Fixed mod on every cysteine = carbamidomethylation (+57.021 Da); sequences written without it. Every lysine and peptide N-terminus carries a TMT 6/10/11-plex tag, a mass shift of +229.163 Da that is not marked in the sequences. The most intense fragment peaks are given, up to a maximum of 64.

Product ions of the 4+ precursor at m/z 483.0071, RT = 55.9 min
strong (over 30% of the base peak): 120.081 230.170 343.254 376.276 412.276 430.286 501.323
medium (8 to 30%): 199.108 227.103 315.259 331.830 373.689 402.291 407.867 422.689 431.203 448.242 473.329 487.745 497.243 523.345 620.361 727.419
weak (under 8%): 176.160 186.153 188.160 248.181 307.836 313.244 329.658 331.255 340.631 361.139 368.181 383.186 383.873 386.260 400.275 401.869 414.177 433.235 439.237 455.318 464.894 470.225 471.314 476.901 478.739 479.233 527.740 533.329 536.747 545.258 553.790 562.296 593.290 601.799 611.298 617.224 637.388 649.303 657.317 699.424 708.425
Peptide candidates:
* LSAPELDIDANFK with a calcium ion in place of two protons (+37.947 Da); the site is not settled, probability 0.90
Protein match: Titin (Ttn, A2ASS6)
Location: 30141-30153
Organism: Mus musculus
Annotation: 376.276 is y1 | 523.345 is y2 | 637.388 is y3 | 708.425 is y4 | 431.203 is y5²⁺ | 487.745 is y6²⁺ | 545.258 is y7²⁺ | 601.799 is y8²⁺ | 343.254 is b1 | 430.286 is b2 | 501.323 is b3 | 727.419 is b5 | 620.361 is y3-NH3 | 422.689 is y5-NH3²⁺ | 478.739 is y6-H2O²⁺ | 479.233 is y6-NH3²⁺ | 536.747 is y7-NH3²⁺ | 593.290 is y8-NH3²⁺ | 657.317 is y9-H2O²⁺ | 412.276 is b2-H2O | 315.259 is a1 | 402.291 is a2 | 473.329 is a3 | 699.424 is a5 | 199.108 is int PE-CO | 227.103 is int PE | 120.081 is imm F | 230.170 is whole tag

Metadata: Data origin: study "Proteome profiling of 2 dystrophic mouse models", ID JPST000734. The analysed material came from Mus musculus. Recorded for this sample: strain: C57BL/6 background; material: tibialis anterior muscle; health: mixed: healthy and Duchenne muscular dystrophy models; time: 16 weeks of age; multiplexed genotypes: wild type, mdx, mdx52 (3 mice each); fraction: IEF fraction 21. The sample was digested using trypsin. Note that the data were acquired on Q Exactive with HCD fragmentation.